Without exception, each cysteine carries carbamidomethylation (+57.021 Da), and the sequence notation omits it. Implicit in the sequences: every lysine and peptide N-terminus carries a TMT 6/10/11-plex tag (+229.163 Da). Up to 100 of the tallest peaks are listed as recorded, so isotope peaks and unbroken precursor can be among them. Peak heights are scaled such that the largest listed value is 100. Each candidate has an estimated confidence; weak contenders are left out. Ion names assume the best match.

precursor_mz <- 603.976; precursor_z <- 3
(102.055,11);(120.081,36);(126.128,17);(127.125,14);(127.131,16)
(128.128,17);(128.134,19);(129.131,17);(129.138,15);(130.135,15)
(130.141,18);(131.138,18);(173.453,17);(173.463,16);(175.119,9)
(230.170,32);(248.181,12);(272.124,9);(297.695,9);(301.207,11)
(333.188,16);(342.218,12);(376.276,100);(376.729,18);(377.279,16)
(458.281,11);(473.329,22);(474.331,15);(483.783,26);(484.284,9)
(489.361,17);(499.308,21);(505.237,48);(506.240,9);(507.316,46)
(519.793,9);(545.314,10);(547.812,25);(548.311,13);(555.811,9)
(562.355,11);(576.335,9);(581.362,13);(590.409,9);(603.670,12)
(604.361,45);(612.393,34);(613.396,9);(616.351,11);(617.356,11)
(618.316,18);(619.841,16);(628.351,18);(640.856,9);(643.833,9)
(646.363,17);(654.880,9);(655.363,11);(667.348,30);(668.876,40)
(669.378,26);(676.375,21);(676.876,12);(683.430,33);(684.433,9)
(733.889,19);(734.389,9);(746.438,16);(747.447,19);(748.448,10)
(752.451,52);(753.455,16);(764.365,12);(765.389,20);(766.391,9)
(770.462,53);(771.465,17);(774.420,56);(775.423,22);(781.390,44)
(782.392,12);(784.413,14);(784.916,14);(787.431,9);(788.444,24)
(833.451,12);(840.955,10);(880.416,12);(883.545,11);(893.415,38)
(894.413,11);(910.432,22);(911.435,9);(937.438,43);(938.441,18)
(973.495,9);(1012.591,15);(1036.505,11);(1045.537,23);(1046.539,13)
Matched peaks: 120.081 = imm. F, 126.128 = reporter ion, 127.125 = reporter ion, 127.131 = reporter ion, 128.128 = reporter ion, 128.134 = reporter ion, 129.131 = reporter ion, 129.138 = reporter ion, 130.135 = reporter ion, 130.141 = reporter ion, 131.138 = reporter ion, 175.119 = y1, 230.170 = intact tag, 272.124 = internal-VGD, 333.188 = y3, 458.281 = b2, 505.237 = y5, 506.240 = y5 isotope, 545.314 = b3, 618.316 = y6, 628.351 = b4-H2O, 646.363 = b4, 765.389 = y7, 766.391 = y7 isotope, 774.420 = b5, 775.423 = b5 isotope, 880.416 = y8, 937.438 = y9, 938.441 = y9 isotope, 1036.505 = y10, 1045.537 = b8, 1046.539 = b8 isotope
Possible peptides: {"LDSTQVGDFLGDSAR": "near certain"}
Modifications: only the fixed ones
Formula: C74[13C]4H125N20[15N]O28
Share of listed intensity explained: 33%
Protein's organism: Homo sapiens
Measured neutral mass: 1808.906 Da
Stretches of unproven order: L1-D2, G11-D12, S13-A14

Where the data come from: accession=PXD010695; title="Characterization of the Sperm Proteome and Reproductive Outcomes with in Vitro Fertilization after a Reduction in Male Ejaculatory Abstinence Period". The sample under study is from Homo sapiens. Experimental condition: material: sperm from semen; clinical group: normal. Proteolysis: trypsin. Instrument: Orbitrap Fusion; fragmentation: HCD.